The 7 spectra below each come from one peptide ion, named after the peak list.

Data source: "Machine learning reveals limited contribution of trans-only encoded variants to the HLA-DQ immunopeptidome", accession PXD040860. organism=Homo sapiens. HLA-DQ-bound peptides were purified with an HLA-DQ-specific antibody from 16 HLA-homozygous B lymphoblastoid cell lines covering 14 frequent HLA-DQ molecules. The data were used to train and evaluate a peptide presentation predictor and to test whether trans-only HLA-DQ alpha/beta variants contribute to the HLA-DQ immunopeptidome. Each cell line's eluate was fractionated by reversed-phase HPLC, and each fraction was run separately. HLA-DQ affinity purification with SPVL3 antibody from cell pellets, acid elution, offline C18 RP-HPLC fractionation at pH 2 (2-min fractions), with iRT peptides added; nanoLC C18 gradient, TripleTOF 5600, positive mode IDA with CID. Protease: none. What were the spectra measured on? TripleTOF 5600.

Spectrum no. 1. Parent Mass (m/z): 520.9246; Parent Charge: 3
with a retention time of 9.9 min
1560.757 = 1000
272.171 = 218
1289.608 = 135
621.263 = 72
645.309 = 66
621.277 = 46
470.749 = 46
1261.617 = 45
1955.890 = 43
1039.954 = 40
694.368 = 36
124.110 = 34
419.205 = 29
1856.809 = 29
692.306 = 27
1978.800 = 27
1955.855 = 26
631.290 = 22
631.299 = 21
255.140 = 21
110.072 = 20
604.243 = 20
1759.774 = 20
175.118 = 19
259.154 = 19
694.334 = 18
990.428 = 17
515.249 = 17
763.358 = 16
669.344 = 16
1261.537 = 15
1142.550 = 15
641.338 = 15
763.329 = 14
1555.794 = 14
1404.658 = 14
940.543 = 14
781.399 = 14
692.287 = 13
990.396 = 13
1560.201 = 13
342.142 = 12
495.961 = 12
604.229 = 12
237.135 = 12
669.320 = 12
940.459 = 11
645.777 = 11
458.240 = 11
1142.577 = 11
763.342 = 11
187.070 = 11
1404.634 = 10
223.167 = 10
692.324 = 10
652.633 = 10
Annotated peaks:
* 175.12 = y1 +R
* 272.17 = y2 +P
* 458.24 = y4 +GE
* 470.75 = y9++
* 1142.55 = y11 +SD
* 1404.66 = y13 +FD
* 419.21 = b3 +RFD
* 621.26 = b5 +SD
* 692.31 = b6 +A
* 763.34 = b7 +A
* 1289.61 = b12
* 645.31 = b12++
* 255.14 = y2-NH3
* 694.37 = y6-NH3
* 781.40 = y7-NH3
* 694.33 = y13-NH3++
* 604.24 = b5-NH3
* 515.25 = precursor-NH3+++
* 1560.76 = precursor
Matches: {"RFDSDAASPRGEPR": "99%"}
Taxon: Homo sapiens

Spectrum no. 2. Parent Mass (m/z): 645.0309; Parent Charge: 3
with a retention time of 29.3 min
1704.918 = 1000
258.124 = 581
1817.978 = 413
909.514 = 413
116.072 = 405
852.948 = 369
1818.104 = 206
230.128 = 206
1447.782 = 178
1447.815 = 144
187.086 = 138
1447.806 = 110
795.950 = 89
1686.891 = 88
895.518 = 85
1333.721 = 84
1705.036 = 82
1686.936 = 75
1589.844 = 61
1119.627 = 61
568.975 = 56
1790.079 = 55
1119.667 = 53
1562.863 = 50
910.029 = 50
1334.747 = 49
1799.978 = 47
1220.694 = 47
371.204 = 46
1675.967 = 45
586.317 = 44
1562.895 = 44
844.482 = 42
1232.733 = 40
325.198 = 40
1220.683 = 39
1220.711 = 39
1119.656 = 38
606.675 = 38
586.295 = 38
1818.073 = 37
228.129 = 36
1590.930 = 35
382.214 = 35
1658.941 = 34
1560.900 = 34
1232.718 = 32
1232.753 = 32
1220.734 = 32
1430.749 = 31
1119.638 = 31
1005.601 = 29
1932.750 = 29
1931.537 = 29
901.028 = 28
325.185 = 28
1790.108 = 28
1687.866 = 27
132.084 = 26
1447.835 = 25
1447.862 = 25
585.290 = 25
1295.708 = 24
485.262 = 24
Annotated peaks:
* 116.07 = y1 +P
* 1562.86 = y15
* 1675.97 = y16 +I
* 258.12 = b2 +AW
* 371.20 = b3 +I
* 485.26 = b4 +N
* 586.30 = b5 +T
* 1590.93 = b15
* 795.95 = b15++
* 1704.92 = b16 +N
* 852.95 = b16++
* 1817.98 = b17 +I
* 909.51 = b17++
* 325.19 = y3-H2O
* 1232.72 = y12-H2O
* 1658.94 = y16-NH3
* 1686.89 = b16-H2O
* 1687.87 = b16-NH3
* 844.48 = b16-NH3++
* 1799.98 = b17-H2O
* 230.13 = a2
* 1562.90 = a15
* 382.21 = internal GPLN
* 910.03 = b17++ iso1
Matches: {"AWINTPRKEGGLGPLNIP": "90%"}
Taxon: Homo sapiens

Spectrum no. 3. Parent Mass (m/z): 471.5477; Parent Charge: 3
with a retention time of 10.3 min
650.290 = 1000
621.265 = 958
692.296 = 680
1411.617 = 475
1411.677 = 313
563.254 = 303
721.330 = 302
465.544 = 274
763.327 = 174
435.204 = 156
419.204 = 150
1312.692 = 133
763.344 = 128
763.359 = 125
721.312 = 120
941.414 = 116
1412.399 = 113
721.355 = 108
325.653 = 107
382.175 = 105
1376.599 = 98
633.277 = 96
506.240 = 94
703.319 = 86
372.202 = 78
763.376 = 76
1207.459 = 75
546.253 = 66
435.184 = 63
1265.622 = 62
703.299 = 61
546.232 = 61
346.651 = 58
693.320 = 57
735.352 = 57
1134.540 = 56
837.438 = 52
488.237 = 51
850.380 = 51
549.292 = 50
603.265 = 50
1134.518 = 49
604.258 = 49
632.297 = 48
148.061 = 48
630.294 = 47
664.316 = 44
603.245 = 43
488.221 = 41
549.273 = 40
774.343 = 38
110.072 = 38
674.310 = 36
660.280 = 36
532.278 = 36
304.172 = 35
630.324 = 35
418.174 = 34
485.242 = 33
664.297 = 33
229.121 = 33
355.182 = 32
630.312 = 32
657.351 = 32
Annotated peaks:
* 148.06 = y1 +E
* 435.20 = y3 +RM
* 563.25 = y4 +Q
* 650.29 = y5 +S
* 325.65 = y5++
* 721.33 = y6 +A
* 304.17 = b2 +RF
* 419.20 = b3 +D
* 506.24 = b4 +S
* 621.27 = b5 +D
* 692.30 = b6 +A
* 346.65 = b6++
* 763.34 = b7 +A
* 382.18 = b7++
* 850.38 = b8 +S
* 1134.52 = b10 +QR
* 633.28 = b11++ +M
* 418.17 = y3-NH3
* 546.23 = y4-NH3
* 632.30 = y5-H2O
* 703.32 = y6-H2O
* 774.34 = y7-H2O
* 488.22 = b4-H2O
* 603.25 = b5-H2O
* 604.26 = b5-NH3
* 674.31 = b6-H2O
* 664.30 = a6
* 735.35 = a7
* 465.54 = precursor-H2O+++
* 372.20 = internal SQR
Matches: {"RFDSDAASQRME": "99%"}
Taxon: Homo sapiens

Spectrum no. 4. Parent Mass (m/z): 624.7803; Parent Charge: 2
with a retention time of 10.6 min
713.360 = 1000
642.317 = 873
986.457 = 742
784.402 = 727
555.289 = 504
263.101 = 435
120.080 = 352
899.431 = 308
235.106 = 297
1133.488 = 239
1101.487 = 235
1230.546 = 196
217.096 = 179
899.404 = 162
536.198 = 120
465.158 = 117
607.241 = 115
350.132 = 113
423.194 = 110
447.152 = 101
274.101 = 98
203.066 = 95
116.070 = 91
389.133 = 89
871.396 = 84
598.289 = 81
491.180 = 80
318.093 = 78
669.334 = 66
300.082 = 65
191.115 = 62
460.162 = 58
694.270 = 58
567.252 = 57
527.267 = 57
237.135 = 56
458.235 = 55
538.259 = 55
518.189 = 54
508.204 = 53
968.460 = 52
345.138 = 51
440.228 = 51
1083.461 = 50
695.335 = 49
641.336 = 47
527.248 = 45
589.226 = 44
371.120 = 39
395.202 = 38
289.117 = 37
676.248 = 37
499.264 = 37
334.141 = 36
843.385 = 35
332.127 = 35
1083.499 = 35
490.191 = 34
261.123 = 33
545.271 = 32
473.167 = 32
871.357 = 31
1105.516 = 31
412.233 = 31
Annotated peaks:
* 116.07 = y1 +P
* 458.24 = y4 +RGE
* 555.29 = y5 +P
* 642.32 = y6 +S
* 713.36 = y7 +A
* 784.40 = y8 +A
* 899.43 = y9 +D
* 986.46 = y10 +S
* 1101.49 = y11 +D
* 263.10 = b2 +FD
* 350.13 = b3 +S
* 465.16 = b4 +D
* 536.20 = b5 +A
* 607.24 = b6 +A
* 694.27 = b7 +S
* 1133.49 = b11
* 567.25 = b11++
* 440.23 = y4-H2O
* 538.26 = y5-NH3
* 695.34 = y7-H2O
* 968.46 = y10-H2O
* 1083.46 = y11-H2O
* 332.13 = b3-H2O
* 447.15 = b4-H2O
* 518.19 = b5-H2O
* 589.23 = b6-H2O
* 676.25 = b7-H2O
* 235.11 = a2
* 508.20 = a5
* 203.07 = internal DS
* 274.10 = internal SDA
* 300.08 = internal DSD-H2O
* 318.09 = internal DSD
* 345.14 = internal SDAA
* 389.13 = internal DSDA
* 412.23 = internal ASPR
* 120.08 = imm(F)
Matches: {"FDSDAASPRGEP": "99%"}
Taxon: Homo sapiens

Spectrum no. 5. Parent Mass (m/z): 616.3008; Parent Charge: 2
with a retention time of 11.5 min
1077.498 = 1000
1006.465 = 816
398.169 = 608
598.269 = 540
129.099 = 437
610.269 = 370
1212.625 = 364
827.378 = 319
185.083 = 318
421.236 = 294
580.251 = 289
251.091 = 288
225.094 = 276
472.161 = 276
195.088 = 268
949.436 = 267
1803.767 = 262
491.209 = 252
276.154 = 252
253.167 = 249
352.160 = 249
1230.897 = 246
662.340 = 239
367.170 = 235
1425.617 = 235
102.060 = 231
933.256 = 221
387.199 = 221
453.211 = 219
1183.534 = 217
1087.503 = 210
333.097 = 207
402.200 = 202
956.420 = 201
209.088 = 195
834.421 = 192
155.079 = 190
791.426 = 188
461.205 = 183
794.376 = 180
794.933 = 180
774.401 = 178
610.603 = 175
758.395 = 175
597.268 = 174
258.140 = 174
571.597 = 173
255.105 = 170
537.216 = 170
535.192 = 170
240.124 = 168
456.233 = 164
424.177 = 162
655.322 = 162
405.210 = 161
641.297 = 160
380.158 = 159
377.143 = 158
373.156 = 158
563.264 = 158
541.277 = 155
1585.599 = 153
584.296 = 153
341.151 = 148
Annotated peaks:
* 276.15 = y2 +KE
* 405.21 = y3 +E
* 563.26 = y5 +AS
* 662.34 = y6 +V
* 834.42 = y8 +AT
* 949.44 = y9 +D
* 1006.47 = y10 +G
* 1077.50 = y11 +A
* 155.08 = b2 +GP
* 398.17 = b5 +AGD
* 827.38 = b10
* 956.42 = b11 +E
* 258.14 = y2-H2O
* 387.20 = y3-H2O
* 380.16 = b5-H2O
Matches: {"GPAGDATVASEKE": "90%"}
Taxon: Homo sapiens

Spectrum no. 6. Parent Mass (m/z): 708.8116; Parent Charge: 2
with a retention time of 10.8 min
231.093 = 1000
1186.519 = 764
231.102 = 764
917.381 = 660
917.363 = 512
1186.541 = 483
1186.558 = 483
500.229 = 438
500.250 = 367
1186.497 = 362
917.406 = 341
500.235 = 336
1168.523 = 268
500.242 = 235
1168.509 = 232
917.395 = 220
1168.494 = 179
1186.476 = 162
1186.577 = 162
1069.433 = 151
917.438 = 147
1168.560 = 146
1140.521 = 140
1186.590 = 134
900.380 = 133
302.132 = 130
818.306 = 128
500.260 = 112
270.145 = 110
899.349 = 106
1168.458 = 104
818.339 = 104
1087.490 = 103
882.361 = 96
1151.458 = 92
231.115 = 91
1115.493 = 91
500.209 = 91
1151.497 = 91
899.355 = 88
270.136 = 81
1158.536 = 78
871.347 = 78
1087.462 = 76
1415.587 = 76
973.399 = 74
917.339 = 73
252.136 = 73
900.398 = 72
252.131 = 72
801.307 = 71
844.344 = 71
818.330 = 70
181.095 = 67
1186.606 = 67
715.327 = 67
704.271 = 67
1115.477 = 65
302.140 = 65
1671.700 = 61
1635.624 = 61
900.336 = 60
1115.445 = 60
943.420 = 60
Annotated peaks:
* 231.10 = y2 +PD
* 302.13 = y3 +A
* 500.24 = y5 +PT
* 704.27 = b6
* 818.31 = b7 +N
* 917.38 = b8 +V
* 1115.49 = b10 +PT
* 1186.52 = b11 +A
* 1069.43 = y10-NH3
* 801.31 = b7-NH3
* 899.36 = b8-H2O
* 900.38 = b8-NH3
* 1168.51 = b11-H2O
* 1087.49 = a10
* 1158.54 = a11
* 252.14 = internal PTA-H2O
* 270.15 = internal PTA
Matches: {"DSKEDENVPTAPD": "90%"}
Taxon: Homo sapiens

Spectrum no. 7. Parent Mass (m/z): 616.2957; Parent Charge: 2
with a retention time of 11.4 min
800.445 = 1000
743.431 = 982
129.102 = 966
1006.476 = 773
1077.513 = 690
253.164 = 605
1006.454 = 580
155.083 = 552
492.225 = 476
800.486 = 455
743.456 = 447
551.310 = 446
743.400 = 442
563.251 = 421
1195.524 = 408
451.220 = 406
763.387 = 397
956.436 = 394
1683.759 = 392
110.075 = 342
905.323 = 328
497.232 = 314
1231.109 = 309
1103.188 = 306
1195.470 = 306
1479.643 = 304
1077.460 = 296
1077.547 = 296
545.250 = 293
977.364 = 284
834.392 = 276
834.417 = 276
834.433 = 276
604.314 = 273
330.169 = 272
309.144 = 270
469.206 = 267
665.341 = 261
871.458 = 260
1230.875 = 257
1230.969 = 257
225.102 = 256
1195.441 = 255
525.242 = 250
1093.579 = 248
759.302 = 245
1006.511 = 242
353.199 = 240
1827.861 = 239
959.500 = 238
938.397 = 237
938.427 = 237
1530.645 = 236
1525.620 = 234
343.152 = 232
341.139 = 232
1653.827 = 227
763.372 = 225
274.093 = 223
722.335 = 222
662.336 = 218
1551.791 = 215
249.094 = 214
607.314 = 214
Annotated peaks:
* 492.23 = y4
* 662.34 = y6 +VA
* 763.39 = y7 +T
* 834.42 = y8 +A
* 1006.48 = y10 +GD
* 1077.51 = y11 +A
* 155.08 = b2 +GP
* 469.21 = b6
* 956.44 = b11
* 545.25 = y5-H2O
* 722.34 = b9-H2O
* 938.43 = b11-H2O
Matches: {"GPAGDATVASEKE": "99%"}
Taxon: Homo sapiens